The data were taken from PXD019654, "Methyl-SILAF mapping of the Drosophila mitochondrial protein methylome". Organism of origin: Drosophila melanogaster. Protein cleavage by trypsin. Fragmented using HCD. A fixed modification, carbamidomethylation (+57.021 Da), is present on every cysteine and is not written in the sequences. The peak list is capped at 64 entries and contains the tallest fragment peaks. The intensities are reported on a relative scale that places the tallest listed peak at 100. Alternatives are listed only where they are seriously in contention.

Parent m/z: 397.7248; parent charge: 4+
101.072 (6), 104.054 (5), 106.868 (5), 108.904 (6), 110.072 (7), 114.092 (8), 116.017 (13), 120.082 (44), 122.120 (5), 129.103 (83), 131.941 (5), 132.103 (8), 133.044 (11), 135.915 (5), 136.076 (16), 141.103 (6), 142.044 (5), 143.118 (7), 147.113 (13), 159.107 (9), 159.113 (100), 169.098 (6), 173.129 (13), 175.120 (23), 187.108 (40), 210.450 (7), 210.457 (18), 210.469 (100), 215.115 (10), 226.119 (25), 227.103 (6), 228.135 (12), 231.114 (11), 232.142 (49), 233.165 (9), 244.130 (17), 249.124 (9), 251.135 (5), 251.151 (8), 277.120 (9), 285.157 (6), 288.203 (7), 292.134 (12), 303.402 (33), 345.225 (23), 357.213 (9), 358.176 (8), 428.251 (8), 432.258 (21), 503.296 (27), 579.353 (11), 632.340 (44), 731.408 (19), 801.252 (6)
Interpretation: SVDKLADKVEASLGR
Confidence in the match: confident, 99%
Other candidates: none
Mods: none
Formula: C67H118N20O24
Theoretical neutral mass: 1586.8628 Da
Matched intensity: 39%
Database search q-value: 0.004
Precursor neutral mass: 1586.870 Da
Order not shown by the fragments: S1-V2, D3-K8
Peak assignments:
  159.11 a2
  169.10 b2-H2O
  175.12 y1
  187.11 b2
  215.12 y2-NH3
  232.14 y2
  345.23 y3
  357.21 internal DKL
  428.25 internal DKLA
  432.26 y4
  503.30 y5
  632.34 y6
  731.41 y7